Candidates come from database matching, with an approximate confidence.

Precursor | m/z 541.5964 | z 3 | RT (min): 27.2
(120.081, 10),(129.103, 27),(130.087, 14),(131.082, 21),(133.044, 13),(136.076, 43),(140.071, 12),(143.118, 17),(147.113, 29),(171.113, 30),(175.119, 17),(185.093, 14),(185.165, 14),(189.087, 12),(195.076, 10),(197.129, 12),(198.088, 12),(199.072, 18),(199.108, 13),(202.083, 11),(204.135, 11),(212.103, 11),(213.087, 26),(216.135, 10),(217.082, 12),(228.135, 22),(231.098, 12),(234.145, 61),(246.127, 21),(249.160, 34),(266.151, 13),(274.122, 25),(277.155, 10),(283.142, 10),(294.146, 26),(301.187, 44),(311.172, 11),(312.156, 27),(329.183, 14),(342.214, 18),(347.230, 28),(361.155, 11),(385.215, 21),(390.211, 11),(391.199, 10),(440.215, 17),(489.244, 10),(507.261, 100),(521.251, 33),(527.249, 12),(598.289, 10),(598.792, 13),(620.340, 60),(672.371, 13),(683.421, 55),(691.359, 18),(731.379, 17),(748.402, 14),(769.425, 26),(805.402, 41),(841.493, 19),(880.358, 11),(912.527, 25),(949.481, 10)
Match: ETVQSESNQIC[Carbamidomethyl]LSK, probability 99%
Mods: carbamidomethylation on C11
Calculated mass: 1621.7618 Da
Intensity explained: 38%
Cleavages seen: 8 of 13
Order taken from the database: E1-T2, V3-E6, S7-N8
Matched peaks: 507.26 y4, 234.15 y2, 620.34 y5, 147.11 y1, 347.23 y3, 312.16 b3-H2O, 129.10 y1-H2O, 213.09 b2-H2O, 440.22 b4-H2O, 731.38 y6-NH3, 748.40 y6, 329.18 internal TVQ, 130.09 y1-NH3, 133.04 imm. C(cam), 527.25 b5-H2O, 231.10 b2, 361.16 internal C[Carbamidomethyl]LS, 311.17 internal TVQ-H2O, 949.48 y8, 216.14 y2-H2O
Probably mixed in: LYNAVMSAGR [z=2] - 175.12 y1, 277.16 b2, 390.21 y4, 391.20 b3, 521.25 y5, 691.36 y7, 805.40 y8

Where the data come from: Protease for the digest: trypsin. Fragmentation | HCD.